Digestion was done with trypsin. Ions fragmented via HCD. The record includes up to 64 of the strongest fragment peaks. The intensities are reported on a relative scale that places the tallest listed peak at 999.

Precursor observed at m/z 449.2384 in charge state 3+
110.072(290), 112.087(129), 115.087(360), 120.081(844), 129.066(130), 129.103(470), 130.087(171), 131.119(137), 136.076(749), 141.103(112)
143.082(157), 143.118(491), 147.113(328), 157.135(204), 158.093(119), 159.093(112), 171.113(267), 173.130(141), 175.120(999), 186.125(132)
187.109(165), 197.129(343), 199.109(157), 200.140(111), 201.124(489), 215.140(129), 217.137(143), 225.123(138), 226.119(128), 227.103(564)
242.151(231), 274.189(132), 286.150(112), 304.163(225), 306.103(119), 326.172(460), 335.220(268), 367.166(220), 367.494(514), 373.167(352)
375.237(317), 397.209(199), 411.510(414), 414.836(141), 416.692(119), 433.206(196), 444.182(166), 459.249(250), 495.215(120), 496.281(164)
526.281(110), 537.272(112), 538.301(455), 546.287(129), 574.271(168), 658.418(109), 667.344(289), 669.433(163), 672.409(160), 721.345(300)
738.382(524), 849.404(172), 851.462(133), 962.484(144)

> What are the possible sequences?
AAIQLQFDFHR
Certainty: confident

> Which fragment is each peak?
y1+ (175.120), immonium F (120.081), a2+ (115.087), y5+ (721.345), immonium H (110.072), y3+ (459.249), y6+ (849.404), y4+ (574.271), b2+ (143.082), y7+ (962.484), immonium R-NH3 (112.087), y6-NH3++ (416.692), y1-NH3+ (158.093), y8-NH3++ (537.272)